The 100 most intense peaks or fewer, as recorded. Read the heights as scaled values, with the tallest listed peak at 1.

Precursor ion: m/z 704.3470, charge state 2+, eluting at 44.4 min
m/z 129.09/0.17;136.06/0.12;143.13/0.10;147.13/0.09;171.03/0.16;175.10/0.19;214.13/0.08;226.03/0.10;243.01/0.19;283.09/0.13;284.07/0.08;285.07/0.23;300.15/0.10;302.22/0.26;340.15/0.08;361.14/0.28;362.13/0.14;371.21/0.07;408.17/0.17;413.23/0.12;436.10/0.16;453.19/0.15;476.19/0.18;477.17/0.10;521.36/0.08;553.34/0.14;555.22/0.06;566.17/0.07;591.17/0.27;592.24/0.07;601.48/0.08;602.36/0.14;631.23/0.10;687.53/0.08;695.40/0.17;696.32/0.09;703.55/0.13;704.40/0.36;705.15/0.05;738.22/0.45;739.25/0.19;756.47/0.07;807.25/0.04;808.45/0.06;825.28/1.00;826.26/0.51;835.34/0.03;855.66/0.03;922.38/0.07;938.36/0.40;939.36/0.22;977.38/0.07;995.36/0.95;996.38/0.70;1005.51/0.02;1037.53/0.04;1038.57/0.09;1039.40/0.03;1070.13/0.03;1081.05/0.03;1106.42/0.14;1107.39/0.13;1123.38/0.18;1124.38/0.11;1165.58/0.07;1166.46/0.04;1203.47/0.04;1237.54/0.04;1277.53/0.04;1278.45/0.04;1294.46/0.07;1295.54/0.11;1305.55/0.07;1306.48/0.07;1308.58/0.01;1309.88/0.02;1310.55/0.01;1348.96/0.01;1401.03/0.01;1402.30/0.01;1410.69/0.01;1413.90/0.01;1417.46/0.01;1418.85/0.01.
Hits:
1. LGNQGLSFDDSVR [99%]
PTMs: none
Calculated mass: 1406.6790 Da
Share of listed intensity explained: 63%
Bonds covered: 11 of 12
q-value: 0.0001
Neutral mass: 1406.679 Da
Ions assigned: 143.13 (a2) | 171.03 (b2) | 175.10 (y1) | 285.07 (b3) | 361.14 (y3) | 413.23 (b4 or y7++) | 453.19 (b5-NH3) | 476.19 (y4) | 553.34 (y10-H2O++) | 555.22 (a6) | 566.17 (b6-NH3) | 591.17 (y5) | 592.24 (y5 M+1) | 695.40 (precursor-H2O++) | 738.22 (y6) | 739.25 (y6 M+1) | 807.25 (y7-H2O) | 825.28 (y7) | 826.26 (y7 M+1) | 938.36 (y8) | 939.36 (y8 M+1) | 977.38 (y9-H2O) | 995.36 (y9) | 996.38 (y9 M+1) | 1106.42 (y10-NH3 or a11) | 1123.38 (y10) | 1124.38 (y10 M+1) | 1237.54 (y11) | 1277.53 (y12-NH3) | 1294.46 (y12)

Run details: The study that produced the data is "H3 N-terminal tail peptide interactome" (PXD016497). Taxonomy: Xenopus laevis. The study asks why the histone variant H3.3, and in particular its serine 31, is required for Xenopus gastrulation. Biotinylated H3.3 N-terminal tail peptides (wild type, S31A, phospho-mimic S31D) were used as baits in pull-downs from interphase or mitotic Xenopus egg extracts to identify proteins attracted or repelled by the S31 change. Sample details: material: egg extract; extract: biotinylated H3.3 N-terminal tail peptide pull-down, streptavidin beads. Digest: trypsin. The measurements used Orbitrap Fusion as the mass spectrometer and HCD for fragmentation. Fragments were measured at unit resolution, so match them within 0.5 m/z.